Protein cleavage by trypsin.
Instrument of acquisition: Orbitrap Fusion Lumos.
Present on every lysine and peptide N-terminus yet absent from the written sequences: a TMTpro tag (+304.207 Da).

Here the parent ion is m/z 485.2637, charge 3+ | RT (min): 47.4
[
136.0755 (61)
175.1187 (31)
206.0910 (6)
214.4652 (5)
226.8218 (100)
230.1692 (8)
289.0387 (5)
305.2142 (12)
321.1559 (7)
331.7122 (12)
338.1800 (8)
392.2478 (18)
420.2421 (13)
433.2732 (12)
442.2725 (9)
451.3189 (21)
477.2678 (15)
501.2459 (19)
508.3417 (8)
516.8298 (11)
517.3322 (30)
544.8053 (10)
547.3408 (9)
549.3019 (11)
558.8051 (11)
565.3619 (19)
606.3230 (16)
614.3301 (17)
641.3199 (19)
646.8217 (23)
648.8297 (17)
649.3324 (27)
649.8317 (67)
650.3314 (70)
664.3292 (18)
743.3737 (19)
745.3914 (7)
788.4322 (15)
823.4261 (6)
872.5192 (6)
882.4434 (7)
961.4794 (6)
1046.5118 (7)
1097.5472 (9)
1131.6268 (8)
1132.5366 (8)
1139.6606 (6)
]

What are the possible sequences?
SYRELYYR
Confidence in the match: 0.99

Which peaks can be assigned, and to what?
Y immonium 136.08; y1 175.12; intact tag 305.21; y2-NH3 321.16; y2 338.18; b1 392.25; b5++ 477.27; y3 501.25; b6++ 558.81; y4 614.33; y5 743.37; b4-NH3 823.43; y6-NH3 882.44

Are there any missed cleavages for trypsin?
Number missed: 1, directly after R3.

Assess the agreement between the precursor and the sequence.
By calculation the m/z is 485.2635, which means an error of +0.5 ppm.

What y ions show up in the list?
y1, y2, y3, y4 and y5.